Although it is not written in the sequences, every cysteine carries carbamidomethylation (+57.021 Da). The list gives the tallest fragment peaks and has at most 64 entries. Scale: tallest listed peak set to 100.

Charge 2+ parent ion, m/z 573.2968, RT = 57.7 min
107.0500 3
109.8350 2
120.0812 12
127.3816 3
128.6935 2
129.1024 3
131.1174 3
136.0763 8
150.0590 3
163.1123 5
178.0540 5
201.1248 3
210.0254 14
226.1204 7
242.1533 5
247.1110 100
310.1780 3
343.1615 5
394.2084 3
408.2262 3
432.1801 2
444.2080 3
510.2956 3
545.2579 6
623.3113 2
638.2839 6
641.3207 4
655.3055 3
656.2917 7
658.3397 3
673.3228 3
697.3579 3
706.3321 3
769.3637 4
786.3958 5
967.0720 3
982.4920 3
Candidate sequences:
#1 LQTTDNLLPM (confidence 0.99)
Chemical formula: C49H84N12O17S
Theoretical neutral mass: 1144.5798 Da
Matched intensity: 54%
Backbone bonds with an ion: 5 of 9
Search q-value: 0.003
From protein: Signal transducer and activator of transcription 1-alpha/beta (STAT1, P42224)
Taxon: Homo sapiens
Assignments:
y1	150.0590
y2	247.1110
b2	242.1533
b6	673.3228
b7	786.3958
b6-18	655.3055
b6-17	656.2917
b7-17	769.3637
internal DNL	343.1615
internal TDNL	444.2080

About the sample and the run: Peptides were generated by digestion with trypsin. MS/MS on Q Exactive, fragmentation by HCD.